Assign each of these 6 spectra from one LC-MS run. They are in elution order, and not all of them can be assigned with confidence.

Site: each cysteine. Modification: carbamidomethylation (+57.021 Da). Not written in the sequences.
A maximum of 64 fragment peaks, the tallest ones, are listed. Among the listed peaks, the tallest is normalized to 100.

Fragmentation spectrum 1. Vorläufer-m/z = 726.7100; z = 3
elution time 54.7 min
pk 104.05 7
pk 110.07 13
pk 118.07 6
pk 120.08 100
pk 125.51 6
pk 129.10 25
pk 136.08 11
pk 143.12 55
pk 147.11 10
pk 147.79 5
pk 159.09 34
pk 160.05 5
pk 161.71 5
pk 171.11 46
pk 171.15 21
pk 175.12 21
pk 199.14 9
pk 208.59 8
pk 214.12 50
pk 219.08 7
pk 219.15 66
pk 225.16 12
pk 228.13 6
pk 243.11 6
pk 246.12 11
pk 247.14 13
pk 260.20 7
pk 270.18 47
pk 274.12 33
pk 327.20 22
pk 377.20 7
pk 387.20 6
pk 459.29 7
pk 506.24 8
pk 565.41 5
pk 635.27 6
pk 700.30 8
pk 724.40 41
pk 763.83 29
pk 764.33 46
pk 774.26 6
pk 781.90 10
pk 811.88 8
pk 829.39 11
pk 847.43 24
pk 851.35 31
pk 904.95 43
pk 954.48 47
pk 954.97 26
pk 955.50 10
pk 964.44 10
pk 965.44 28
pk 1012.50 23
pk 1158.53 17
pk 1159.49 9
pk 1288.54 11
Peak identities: 147.11 [y1 +K], 260.20 [y2 +L], 459.29 [y4 +AQ], 724.40 [y12^2], 847.43 [y14^2 +MD], 904.95 [y15^2 +D], 954.48 [y16^2 +V], 171.11 [b2 +GL], 270.18 [b3 +V], 129.10 [y1-18], 143.12 [a2], 104.05 [M immonium], 120.08 [F immonium]
Suggested sequence: GLVVDMDGFEEERKLAQLK selected as M+1
P(correct): 0.99
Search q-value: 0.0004

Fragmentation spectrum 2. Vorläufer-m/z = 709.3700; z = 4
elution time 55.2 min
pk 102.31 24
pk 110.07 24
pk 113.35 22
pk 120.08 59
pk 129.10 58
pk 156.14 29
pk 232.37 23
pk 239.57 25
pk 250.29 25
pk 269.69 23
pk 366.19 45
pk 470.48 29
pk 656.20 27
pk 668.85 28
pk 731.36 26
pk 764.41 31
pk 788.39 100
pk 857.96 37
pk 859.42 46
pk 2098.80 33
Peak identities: 366.19 [y6^2], 788.39 [y7 +G], 859.42 [y8 +A], 857.96 [y16^2], 129.10 [y1-18], 120.08 [F immonium]
Suggested sequence: FKQM(+15.99)TEAIGPSTIRDLAVAGPEMQVK selected as M+1
P(correct): 0.50
Runners-up: FKQMTEAIGP(+15.99)STIRDLAVAGPEMQVK selected as M+1 (confidence 0.05)
These differ only in where the modification sits.

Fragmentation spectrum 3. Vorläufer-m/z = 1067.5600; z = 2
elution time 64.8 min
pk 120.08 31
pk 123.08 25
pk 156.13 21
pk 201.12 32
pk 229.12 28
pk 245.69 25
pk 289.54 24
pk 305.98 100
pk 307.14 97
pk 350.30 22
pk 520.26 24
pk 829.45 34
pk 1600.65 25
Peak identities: 307.14 [y2 +CK], 520.26 [y4 +NV], 229.12 [b2 +DI], 201.12 [a2], 120.08 [F immonium]
Suggested sequence: DIFTPNDERLLSIVNVCK selected as M+1
P(correct): 0.55

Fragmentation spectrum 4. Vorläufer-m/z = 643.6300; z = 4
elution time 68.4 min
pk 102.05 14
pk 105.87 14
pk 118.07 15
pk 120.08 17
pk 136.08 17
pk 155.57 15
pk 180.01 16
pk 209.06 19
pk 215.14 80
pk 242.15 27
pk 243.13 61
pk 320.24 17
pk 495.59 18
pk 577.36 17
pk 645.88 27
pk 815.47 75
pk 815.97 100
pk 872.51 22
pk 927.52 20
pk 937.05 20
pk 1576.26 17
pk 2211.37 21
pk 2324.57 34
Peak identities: 577.36 [y10^2], 645.88 [y11^2 +H], 815.47 [y14^2 +PLE], 243.13 [b2 +EI], 927.52 [y16-17^2], 102.05 [a1], 215.14 [a2], 242.15 [int(IQ)], 815.97 [y14^2 13C]
Suggested sequence: EILETIQLPLEHPELLSLGLRR selected as M+2
P(correct): 0.60

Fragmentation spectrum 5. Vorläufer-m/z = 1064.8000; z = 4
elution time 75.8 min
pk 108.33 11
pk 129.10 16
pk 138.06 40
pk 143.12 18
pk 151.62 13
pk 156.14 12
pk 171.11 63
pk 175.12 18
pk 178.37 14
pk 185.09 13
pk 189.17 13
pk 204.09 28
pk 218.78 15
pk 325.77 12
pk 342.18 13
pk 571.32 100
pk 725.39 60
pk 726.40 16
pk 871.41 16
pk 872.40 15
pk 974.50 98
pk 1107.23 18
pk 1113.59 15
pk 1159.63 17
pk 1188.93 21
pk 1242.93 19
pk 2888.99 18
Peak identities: 175.12 [y1 +R], 571.32 [y5], 871.41 [y8 +GQD], 974.50 [y18^2], 1159.63 [y21^2 +KEL], 171.11 [b2 +AV], 143.12 [a2]
Suggested sequence: AVIGSTYMLTQDEVLWEKELPPGVEELLNKGQDPLADR selected as M+2
P(correct): 0.55

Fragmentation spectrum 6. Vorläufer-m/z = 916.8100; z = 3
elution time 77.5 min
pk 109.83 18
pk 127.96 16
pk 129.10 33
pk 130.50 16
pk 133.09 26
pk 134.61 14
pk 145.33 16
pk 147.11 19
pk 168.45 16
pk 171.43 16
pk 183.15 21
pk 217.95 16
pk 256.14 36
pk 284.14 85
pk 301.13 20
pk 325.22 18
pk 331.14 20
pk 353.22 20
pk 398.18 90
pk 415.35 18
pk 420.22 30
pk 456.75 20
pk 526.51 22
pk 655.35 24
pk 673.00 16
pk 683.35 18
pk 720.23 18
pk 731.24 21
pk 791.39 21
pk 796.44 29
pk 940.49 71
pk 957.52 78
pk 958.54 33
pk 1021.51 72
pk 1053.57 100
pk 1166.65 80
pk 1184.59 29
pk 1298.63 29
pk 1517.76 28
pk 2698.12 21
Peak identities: 147.11 [y1 +K], 420.22 [y3 +SW], 1021.51 [y8], 1184.59 [y9 +Y], 1298.63 [y10 +N], 791.39 [y12^2 +PW], 256.14 [b5^2], 940.49 [b9], 1053.57 [b10 +I], 1166.65 [b11 +I], 129.10 [y1-18], 957.52 [y8-64], 1517.76 [y12-64], 353.22 [int(PVGV)], 398.18 [int(PWN)]
Suggested sequence: KEPVGVCGIIIPWNYPLM(+15.99)MLSWK selected as M+1
P(correct): 0.45
Runners-up: KEPVGVCGIIIPWNYPLMM(+15.99)LSWK selected as M+1 (confidence 0.45)
These differ only in where the modification sits.

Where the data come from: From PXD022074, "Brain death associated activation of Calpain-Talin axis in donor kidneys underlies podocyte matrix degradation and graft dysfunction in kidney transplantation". The sample was sourced from Homo sapiens. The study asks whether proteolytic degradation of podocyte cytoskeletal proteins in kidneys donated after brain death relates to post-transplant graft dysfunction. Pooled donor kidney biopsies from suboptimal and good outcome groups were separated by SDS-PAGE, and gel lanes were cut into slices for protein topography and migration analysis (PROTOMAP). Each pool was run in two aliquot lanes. Recorded for this sample: run type: fraction series; material: kidney cortex biopsy, pooled; fraction: gel slice 07. The proteins underwent trypsin digestion. Acquisition instrument: Q Exactive HF.